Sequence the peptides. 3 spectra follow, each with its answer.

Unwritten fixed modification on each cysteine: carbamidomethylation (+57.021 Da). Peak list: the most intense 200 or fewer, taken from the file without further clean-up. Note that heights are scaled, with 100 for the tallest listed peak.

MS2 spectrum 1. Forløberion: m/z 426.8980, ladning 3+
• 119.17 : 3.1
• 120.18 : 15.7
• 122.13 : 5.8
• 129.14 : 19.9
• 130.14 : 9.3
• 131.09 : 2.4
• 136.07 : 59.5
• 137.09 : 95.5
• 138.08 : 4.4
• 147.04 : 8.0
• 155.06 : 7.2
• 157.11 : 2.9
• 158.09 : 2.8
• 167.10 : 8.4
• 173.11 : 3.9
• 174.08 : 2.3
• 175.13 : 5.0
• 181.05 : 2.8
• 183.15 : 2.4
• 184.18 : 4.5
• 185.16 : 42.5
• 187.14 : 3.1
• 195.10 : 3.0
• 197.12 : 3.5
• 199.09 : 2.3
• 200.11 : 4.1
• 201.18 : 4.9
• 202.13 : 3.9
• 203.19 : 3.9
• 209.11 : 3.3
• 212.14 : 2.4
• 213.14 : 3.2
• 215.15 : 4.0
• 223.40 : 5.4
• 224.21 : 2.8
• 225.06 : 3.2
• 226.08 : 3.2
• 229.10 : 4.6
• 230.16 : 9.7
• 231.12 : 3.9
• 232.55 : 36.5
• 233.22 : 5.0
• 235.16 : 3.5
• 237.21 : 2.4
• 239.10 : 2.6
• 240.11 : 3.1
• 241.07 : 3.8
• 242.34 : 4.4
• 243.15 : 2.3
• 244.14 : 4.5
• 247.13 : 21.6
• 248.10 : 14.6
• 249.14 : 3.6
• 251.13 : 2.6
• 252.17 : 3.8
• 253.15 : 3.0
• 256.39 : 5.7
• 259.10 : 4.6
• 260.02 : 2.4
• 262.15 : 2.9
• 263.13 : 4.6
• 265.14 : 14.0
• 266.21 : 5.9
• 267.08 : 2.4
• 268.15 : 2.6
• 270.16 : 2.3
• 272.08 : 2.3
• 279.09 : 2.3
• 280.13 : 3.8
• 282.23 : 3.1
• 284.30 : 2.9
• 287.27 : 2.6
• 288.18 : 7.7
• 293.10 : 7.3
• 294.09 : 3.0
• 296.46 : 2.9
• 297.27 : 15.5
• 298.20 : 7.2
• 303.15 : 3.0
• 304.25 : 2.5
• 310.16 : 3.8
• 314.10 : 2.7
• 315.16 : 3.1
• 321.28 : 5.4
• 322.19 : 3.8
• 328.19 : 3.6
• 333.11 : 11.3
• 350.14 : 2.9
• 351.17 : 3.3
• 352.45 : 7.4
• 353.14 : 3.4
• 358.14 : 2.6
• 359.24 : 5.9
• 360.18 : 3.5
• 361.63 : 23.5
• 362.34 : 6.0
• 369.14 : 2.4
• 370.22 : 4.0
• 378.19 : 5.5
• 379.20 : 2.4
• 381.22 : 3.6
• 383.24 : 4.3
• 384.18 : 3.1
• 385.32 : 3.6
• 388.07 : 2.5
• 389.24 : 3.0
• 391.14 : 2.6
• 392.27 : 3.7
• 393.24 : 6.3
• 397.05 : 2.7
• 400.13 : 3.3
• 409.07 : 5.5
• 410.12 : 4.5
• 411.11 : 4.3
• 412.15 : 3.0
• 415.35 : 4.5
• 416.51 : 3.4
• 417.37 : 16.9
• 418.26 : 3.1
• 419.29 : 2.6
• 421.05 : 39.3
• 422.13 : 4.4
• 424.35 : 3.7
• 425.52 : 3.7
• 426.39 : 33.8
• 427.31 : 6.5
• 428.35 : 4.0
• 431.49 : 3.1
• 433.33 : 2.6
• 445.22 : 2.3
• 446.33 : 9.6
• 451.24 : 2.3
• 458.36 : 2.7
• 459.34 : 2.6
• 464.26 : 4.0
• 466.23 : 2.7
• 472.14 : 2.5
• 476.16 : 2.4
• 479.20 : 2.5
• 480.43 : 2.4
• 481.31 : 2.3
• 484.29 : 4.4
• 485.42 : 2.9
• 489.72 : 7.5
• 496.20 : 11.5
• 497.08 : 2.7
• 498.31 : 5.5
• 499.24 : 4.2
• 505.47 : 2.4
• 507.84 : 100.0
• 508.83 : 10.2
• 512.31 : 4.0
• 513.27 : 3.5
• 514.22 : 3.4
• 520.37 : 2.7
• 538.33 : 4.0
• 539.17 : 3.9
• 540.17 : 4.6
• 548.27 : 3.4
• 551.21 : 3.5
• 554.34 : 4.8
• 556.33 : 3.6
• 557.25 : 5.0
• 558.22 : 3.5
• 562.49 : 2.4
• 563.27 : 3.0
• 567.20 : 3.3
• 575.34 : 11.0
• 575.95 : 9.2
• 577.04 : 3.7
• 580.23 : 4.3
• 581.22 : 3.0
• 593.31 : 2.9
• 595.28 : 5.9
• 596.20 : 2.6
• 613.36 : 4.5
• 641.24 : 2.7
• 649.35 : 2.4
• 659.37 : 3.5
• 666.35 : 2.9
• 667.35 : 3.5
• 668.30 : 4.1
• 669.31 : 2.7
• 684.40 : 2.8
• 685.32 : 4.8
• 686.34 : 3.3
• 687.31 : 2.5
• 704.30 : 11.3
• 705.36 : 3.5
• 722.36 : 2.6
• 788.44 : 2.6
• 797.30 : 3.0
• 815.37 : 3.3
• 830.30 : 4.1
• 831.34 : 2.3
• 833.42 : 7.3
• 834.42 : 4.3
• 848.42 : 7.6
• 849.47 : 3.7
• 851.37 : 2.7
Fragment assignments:
| m/z | ion |
|---|---|
| 185.16 | y1 +R[Label:13C(6)15N(4)] |
| 232.55 | y3++ +IR[Label:13C(6)15N(4)] |
| 297.27 | y4++ +E |
| 361.63 | y5++ +E |
| 507.84 | y7++ +YE |
| 575.95 | y8++ +K[Label:13C(6)15N(2)] |
| 265.14 | b2 +QK[Label:13C(6)15N(2)] |
| 167.10 | y1-H2O |
| 446.33 | y3-H2O |
| 417.37 | y6-H2O++ |
| 247.13 | b2-H2O |
| 333.11 | y2-H2O or y7-H2O+++ |
| 421.05 | precursor-H2O+++ |
| 136.07 | imm Y |
Best candidate: QK[Label:13C(6)15N(2)]YEEEIR[Label:13C(6)15N(4)]R[Label:13C(6)15N(4)] - confident, 99%
Elemental formula: C35[13C]18H87N7[15N]10O18
Precursor error: -0.1 ppm

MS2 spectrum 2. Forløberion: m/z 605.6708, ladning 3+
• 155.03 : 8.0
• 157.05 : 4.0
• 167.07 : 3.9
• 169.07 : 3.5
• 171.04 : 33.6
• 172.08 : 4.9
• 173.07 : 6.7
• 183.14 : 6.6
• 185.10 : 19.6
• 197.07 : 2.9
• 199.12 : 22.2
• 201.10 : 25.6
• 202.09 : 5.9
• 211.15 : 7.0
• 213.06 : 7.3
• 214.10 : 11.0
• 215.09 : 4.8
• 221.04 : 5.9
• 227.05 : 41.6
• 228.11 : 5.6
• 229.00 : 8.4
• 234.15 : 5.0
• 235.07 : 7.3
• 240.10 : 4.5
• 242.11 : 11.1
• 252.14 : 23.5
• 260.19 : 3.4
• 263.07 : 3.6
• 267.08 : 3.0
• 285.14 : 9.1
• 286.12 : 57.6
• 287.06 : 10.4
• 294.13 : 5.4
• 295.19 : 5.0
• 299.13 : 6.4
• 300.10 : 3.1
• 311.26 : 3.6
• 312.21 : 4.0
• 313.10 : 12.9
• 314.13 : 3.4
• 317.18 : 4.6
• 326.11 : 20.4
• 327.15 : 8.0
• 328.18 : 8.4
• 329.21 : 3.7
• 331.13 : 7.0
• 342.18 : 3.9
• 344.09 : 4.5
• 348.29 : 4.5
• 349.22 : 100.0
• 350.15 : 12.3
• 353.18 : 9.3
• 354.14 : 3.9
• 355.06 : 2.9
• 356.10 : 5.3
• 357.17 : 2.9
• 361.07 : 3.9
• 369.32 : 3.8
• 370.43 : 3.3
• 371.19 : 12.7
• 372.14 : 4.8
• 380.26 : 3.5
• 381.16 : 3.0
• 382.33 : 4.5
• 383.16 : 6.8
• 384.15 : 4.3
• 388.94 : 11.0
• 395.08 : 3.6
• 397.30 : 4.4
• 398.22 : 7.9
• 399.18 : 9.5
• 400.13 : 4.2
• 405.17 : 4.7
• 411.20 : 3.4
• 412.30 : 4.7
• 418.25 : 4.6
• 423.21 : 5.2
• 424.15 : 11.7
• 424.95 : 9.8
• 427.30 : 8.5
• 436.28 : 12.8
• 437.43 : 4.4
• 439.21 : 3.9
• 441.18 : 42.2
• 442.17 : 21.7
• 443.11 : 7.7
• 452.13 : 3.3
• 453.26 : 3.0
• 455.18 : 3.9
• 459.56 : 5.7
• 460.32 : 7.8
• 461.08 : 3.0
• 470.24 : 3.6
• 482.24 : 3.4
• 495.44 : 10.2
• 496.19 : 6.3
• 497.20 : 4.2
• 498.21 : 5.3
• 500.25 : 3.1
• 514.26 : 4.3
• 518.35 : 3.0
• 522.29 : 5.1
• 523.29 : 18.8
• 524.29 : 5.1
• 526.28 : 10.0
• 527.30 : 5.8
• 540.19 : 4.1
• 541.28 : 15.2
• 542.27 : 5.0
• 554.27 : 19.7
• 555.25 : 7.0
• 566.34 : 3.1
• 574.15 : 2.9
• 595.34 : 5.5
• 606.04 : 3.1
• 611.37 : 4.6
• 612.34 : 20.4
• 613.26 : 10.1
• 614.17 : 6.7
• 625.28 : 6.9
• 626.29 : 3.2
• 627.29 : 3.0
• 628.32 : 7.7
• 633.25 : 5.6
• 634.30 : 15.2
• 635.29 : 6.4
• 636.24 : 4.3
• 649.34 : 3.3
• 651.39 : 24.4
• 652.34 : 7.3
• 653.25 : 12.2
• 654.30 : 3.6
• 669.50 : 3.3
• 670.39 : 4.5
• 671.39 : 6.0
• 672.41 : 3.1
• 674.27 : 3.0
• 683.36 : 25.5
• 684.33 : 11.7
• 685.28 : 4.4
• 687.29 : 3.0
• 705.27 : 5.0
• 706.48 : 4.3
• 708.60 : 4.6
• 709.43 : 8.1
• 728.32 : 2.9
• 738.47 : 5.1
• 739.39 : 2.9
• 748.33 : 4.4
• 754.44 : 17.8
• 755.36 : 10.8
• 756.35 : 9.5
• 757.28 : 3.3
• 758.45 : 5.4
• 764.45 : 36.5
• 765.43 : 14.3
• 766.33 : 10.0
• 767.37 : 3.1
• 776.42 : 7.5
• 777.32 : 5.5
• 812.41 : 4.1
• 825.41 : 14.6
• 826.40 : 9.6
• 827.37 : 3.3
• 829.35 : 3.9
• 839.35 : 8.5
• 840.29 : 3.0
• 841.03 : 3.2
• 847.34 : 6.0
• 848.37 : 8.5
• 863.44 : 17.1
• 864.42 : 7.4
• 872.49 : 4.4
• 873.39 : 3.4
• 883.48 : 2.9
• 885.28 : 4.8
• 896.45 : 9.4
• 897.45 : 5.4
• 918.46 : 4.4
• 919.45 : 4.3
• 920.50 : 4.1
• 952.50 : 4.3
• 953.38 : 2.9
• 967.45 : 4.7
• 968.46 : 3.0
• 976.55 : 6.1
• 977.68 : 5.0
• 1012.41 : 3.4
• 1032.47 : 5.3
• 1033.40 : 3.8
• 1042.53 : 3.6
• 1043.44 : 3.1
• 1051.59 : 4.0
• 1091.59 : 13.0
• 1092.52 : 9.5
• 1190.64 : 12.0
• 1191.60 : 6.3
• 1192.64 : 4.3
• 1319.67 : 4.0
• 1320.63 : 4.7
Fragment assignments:
| m/z | ion |
|---|---|
| 155.03 | y1 +K[Label:13C(6)15N(2)] |
| 252.14 | y2 +P |
| 349.22 | y3 +P |
| 436.28 | y4 +S |
| 523.29 | y5 +S |
| 651.39 | y6 +Q |
| 764.45 | y7 +I |
| 863.44 | y8 +V |
| 976.55 | y9 +L |
| 1091.59 | y10 +D |
| 1190.64 | y11 +V |
| 1319.67 | y12 +E |
| 171.04 | b2 +GL |
| 286.12 | b3 +D |
| 399.18 | b4 +I |
| 496.19 | b5 +P |
| 625.28 | b6 +E |
| 839.35 | b8 +VD |
| 952.50 | b9 +L |
| 1051.59 | b10 +V |
| 526.28 | b10++ |
| 634.30 | y6-NH3 |
| 371.19 | a4 |
| 350.15 | y3 iso1 |
| 437.43 | y4 iso1 |
| 524.29 | y5 iso1 |
| 626.29 | b6 iso1 |
| 635.29 | y6-NH3 iso1 |
| 652.34 | y6 iso1 |
| 840.29 | b8 iso1 |
| 864.42 | y8 iso1 |
| 953.38 | b9 iso1 |
| 1092.52 | y10 iso1 |
| 1191.60 | y11 iso1 |
Best candidate: GLDIPEVDLVIQSSPPK[Label:13C(6)15N(2)] - confident, 99%
Elemental formula: C75[13C]6H135N17[15N]2O27
Precursor error: -0.6 ppm

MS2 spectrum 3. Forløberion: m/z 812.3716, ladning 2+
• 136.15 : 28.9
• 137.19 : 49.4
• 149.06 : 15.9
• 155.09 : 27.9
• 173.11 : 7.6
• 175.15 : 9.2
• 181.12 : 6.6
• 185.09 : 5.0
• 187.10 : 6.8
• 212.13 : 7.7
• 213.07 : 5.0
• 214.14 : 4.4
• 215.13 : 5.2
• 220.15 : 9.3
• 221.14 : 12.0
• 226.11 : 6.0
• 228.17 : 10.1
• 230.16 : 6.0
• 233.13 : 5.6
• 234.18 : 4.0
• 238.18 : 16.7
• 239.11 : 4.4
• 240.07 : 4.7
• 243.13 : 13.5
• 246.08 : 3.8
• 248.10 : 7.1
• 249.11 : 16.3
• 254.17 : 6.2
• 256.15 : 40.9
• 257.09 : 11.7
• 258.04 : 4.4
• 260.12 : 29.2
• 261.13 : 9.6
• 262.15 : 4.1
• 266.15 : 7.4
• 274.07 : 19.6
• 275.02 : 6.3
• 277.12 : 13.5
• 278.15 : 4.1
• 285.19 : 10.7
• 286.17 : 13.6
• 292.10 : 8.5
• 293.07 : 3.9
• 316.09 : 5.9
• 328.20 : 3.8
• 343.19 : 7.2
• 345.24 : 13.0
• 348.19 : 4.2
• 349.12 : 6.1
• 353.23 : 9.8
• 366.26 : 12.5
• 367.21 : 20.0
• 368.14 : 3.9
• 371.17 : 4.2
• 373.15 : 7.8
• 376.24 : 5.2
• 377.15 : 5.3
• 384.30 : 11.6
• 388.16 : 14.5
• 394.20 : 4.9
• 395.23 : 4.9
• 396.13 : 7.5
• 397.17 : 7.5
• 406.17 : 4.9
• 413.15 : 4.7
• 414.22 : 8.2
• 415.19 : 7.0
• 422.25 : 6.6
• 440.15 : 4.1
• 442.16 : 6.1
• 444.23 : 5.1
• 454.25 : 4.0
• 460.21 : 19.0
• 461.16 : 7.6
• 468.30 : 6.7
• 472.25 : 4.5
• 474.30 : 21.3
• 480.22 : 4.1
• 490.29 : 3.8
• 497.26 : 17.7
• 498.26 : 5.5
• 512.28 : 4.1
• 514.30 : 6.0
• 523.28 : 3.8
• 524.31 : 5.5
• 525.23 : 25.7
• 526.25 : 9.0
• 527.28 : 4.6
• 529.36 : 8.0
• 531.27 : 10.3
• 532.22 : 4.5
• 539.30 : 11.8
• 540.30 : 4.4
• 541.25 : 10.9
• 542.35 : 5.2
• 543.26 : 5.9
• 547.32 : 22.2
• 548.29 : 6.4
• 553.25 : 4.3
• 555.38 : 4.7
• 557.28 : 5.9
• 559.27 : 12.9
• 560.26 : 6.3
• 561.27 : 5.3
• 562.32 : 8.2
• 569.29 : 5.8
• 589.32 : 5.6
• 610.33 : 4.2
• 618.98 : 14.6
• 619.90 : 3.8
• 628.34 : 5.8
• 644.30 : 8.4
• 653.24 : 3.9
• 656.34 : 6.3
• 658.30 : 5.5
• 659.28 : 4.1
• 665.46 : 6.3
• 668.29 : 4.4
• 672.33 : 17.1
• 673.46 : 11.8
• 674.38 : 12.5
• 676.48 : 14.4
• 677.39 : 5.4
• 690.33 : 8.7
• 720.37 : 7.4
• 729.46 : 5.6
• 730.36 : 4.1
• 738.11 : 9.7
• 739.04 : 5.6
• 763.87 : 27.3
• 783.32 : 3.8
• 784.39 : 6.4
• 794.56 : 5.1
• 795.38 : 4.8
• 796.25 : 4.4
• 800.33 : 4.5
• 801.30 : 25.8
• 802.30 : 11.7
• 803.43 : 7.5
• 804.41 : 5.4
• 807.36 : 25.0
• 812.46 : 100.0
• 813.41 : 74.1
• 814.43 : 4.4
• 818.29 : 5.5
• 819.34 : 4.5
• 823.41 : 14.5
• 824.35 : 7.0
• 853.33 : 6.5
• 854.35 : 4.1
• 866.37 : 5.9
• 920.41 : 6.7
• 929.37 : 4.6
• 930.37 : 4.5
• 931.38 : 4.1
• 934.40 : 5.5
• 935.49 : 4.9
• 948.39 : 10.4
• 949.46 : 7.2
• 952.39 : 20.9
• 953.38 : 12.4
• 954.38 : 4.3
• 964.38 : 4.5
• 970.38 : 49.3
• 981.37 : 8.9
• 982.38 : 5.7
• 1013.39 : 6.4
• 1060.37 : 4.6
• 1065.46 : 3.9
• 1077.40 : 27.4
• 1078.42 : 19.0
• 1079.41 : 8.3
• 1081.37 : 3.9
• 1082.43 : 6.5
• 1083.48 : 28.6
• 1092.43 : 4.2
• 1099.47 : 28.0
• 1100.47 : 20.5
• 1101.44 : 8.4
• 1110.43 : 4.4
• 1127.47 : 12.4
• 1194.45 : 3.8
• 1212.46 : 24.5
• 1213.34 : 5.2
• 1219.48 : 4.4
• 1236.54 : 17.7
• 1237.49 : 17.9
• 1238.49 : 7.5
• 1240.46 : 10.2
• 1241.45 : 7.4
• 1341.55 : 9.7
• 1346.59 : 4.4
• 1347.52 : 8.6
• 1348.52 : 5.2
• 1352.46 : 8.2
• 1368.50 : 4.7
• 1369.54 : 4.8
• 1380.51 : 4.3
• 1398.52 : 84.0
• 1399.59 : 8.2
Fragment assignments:
| m/z | ion |
|---|---|
| 155.09 | y1 +K[Label:13C(6)15N(2)] |
| 256.15 | y2 +T |
| 384.30 | y3 +Q |
| 547.32 | y4 +Y |
| 823.41 | y6 +FE |
| 952.39 | y7 +E |
| 1099.47 | y8 +F |
| 1236.54 | y9 +H |
| 618.98 | y9++ |
| 260.12 | b2 +MQ |
| 388.16 | b3 +Q |
| 525.23 | b4 +H |
| 672.33 | b5 +F |
| 801.30 | b6 +E |
| 948.39 | b7 +F |
| 1077.40 | b8 +E |
| 1240.46 | b9 +Y |
| 1368.50 | b10 +Q |
| 367.21 | y3-NH3 |
| 658.30 | y5-H2O |
| 934.40 | y7-H2O |
| 1082.43 | y8-NH3 |
| 1219.48 | y9-NH3 |
| 1346.59 | y10-H2O |
| 243.13 | b2-NH3 |
| 371.17 | b3-NH3 |
| 783.32 | b6-H2O |
| 1060.37 | b8-NH3 |
| 497.26 | a4 |
| 644.30 | a5 |
| 920.41 | a7 |
| 136.15 | imm Y |
| 368.14 | y3-NH3 iso1 |
| 526.25 | b4 iso1 |
| 548.29 | y4 iso1 |
| 802.30 | b6 iso1 |
| 824.35 | y6 iso1 |
| 949.46 | b7 iso1 |
| 953.38 | y7 iso1 |
| 1078.42 | b8 iso1 |
| 1100.47 | y8 iso1 |
| 1241.45 | b9 iso1 |
| 1369.54 | b10 iso1 |
Best candidate: MQQHFEFEYQTK[Label:13C(6)15N(2)] - confident, 99%
Elemental formula: C67[13C]6H102N16[15N]2O22S
Precursor error: +0.5 ppm

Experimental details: organism=Homo sapiens. These spectra were measured on Orbitrap Fusion. The fragment scans are low resolution (about ±0.5 m/z).